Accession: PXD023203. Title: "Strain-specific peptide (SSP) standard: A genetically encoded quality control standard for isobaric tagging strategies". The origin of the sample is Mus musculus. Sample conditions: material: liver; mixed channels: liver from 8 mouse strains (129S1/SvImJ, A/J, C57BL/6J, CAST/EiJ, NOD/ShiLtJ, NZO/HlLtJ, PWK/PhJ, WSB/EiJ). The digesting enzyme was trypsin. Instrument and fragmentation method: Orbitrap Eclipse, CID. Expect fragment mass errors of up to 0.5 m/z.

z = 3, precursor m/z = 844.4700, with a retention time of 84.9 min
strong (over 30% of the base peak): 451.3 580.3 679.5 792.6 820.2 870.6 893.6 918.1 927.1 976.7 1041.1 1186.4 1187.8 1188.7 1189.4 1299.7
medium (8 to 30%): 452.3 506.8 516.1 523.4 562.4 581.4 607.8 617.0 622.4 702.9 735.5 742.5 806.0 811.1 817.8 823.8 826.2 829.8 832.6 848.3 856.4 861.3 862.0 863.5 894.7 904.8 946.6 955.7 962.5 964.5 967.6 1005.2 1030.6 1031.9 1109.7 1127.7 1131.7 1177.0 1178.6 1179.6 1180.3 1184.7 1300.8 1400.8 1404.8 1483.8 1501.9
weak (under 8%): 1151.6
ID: [+304.2071]-FAVLQTYGDTTHTLVEK[+304.2071] (confidence 0.99)
Mods: a TMTpro tag on the N-terminus and a TMTpro tag on K17
Intensity explained: 63%
Bond coverage: 15 of 16
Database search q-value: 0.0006
Protein: 4-hydroxyphenylpyruvate dioxygenase (Hpd, P49429)
Location: 133-149
Order not fixed by the main ion series: F1-A2
Fragment annotation: 451.3 [y1+] | 516.1 [y6++] | 523.4 [b2+] | 562.4 [y2-H2O+] | 580.3 [y2+] | 581.4 [y2+ 13C] | 617.0 [y8++] | 622.4 [b3+] | 679.5 [y3+] | 702.9 [y10++] | 735.5 [b4+] | 742.5 [b11-H2O++] | 792.6 [y4+] | 811.1 [b12-H2O++] | 820.2 [b12++] | 863.5 [b5+] | 870.6 [b13++] | 893.6 [y5+] | 894.7 [y5+ 13C] | 918.1 [b14-H2O++] | 927.1 [b14++] | 946.6 [b6-H2O+ or y14-H2O++] | 955.7 [y14++] | 964.5 [b6+] | 967.6 [b15-H2O++] | 976.7 [b15++] | 1005.2 [y15++] | 1030.6 [y6+] | 1109.7 [b7-H2O+] | 1127.7 [b7+] | 1131.7 [y7+] | 1184.7 [b8+] | 1299.7 [b9+] | 1300.8 [b9+ 13C] | 1400.8 [b10+] | 1404.8 [y10+] | 1483.8 [b11-H2O+] | 1501.9 [b11+]